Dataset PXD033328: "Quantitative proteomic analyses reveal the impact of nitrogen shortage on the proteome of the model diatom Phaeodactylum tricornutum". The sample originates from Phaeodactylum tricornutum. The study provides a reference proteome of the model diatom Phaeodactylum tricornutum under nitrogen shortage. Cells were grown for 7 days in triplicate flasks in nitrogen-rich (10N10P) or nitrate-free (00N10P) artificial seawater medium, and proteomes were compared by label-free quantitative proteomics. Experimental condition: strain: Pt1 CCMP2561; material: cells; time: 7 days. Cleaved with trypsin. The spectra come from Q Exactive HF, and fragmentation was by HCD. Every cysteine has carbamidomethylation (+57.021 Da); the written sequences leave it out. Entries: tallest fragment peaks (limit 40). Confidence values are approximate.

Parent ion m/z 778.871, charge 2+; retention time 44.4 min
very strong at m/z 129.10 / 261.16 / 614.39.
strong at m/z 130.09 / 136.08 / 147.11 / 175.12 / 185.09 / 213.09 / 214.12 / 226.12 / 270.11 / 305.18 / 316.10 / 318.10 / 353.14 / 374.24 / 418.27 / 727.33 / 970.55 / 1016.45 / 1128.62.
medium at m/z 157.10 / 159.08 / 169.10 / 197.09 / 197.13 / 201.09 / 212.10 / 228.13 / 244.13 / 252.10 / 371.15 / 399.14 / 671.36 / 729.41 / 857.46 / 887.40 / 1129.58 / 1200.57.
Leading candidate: VGAEAIEAYSNNYR (good)
Modifications: none
Molecular formula: C67H101N19O24
Intensity explained: 19%
Backbone bonds with an ion: 6 of 13
Protein: assimilatory sulfite reductase (ferredoxin) (PHATRDRAFT_24374, B7FRM6)
Position in protein: 613-626
Assignments:
ion	m/z
a2	129.10
Y immonium	136.08
b2	157.10
y1	175.12
b3	228.13
y7	887.40
y8	1016.45
y10	1200.57